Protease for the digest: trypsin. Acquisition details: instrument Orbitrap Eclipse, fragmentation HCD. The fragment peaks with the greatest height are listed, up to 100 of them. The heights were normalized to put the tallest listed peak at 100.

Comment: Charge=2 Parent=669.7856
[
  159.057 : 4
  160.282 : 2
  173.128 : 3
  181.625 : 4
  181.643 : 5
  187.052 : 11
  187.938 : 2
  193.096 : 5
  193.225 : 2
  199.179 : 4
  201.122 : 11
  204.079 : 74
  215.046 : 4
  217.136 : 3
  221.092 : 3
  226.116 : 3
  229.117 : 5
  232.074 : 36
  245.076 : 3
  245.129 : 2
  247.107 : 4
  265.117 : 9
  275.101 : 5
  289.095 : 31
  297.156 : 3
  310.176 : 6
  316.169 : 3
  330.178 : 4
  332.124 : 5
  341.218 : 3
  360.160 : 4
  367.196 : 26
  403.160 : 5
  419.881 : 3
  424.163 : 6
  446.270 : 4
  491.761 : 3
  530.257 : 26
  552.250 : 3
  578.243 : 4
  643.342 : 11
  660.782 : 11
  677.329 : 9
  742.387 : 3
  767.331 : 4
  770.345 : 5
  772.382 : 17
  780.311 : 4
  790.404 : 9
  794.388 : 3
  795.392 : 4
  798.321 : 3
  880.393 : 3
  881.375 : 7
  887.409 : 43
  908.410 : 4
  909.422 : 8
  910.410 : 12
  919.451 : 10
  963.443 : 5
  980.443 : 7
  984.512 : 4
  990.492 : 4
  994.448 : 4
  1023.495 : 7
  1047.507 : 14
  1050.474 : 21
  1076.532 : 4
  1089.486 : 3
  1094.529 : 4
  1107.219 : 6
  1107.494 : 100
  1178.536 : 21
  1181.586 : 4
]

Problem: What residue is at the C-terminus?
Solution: Lysine (K).

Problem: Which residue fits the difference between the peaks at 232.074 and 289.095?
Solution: A difference of 57.021 is observed; it matches glycine (G), residue mass 57.021.

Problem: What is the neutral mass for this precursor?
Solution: By the relation M = (m/z − 1.00728) × 2, M is 1337.557 Da.

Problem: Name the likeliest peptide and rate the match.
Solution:
  C(cam)AGYDELYGYK, near certain, 99%

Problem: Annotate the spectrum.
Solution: 1107.494 y(9); 204.079 a(2); 887.409 y(7); 232.074 b(2); 289.095 b(3); 530.257 y(4); 367.196 y(3); 1178.536 y(10); 1050.474 y(8); 772.382 y(6); 660.782 parent-H2O++; 643.342 y(5); 310.176 y(2); 193.096 internal-GY-CO; 245.076 internal-DE; 1089.486 y(9)-H2O; 221.092 internal-GY

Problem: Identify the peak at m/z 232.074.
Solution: That's b(2) at m/z 232.074, in other words the first 2 residues (CA), charge 1+.